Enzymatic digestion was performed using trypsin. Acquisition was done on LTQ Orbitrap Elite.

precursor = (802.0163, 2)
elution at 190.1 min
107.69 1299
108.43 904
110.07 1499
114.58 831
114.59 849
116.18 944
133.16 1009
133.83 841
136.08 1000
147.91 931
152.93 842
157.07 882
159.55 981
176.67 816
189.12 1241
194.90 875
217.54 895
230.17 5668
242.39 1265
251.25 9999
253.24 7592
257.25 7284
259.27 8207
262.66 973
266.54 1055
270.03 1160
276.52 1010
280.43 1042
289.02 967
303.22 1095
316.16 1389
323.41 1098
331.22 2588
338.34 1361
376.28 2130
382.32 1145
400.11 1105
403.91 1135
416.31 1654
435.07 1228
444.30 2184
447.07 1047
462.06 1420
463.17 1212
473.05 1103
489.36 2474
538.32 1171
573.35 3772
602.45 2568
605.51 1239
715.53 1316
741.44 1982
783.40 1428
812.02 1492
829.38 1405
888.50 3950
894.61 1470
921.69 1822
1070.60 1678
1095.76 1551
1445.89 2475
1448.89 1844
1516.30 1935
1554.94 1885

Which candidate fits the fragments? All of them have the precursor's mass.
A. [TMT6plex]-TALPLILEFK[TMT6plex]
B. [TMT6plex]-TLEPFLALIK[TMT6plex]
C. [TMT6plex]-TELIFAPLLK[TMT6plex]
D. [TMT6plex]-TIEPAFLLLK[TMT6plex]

D fits best.

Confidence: 99%
Interpreted peaks:
y1	376.28
y2	489.36
y3	602.45
y4	715.53
b1	331.22
b2	444.30
b3	573.35
b5	741.44
b6	888.50
a1	303.22
a2	416.31
int PAF	316.16
intact tag	230.17